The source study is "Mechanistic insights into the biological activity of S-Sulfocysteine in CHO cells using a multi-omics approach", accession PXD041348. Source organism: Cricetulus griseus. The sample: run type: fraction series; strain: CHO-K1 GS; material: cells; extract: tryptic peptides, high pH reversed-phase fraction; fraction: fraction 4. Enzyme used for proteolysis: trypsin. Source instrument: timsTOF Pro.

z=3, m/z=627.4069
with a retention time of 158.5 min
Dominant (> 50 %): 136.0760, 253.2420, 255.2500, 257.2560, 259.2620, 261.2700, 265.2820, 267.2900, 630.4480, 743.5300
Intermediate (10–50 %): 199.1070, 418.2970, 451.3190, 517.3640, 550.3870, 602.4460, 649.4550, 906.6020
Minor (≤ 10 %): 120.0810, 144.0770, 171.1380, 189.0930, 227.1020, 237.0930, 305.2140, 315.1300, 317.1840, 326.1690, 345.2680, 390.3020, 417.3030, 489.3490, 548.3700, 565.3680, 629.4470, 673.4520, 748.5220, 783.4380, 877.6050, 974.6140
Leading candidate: (tmtpro)-LVILYPEVVVK(tmtpro), 99%
Elemental formula: C79[13C]14H156N14[15N]4O21; Calculated monoisotopic mass: 1879.2044 Da; Precursor error: -2.9 ppm; Intensity explained: 36%; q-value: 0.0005; From protein: Component of gems 4 (Glod4, G3HTG6); Position in protein: 552-562
Peak identities:
136.0760: Imm-Y
630.4480: b3
743.5300: b4
517.3640: b2
550.3870: y2
451.3190: y1
418.2970: b1
649.4550: y3
906.6020: b5
748.5220: y4
974.6140: y6
305.2140: cleaved tag
326.1690: int. PEV
390.3020: a1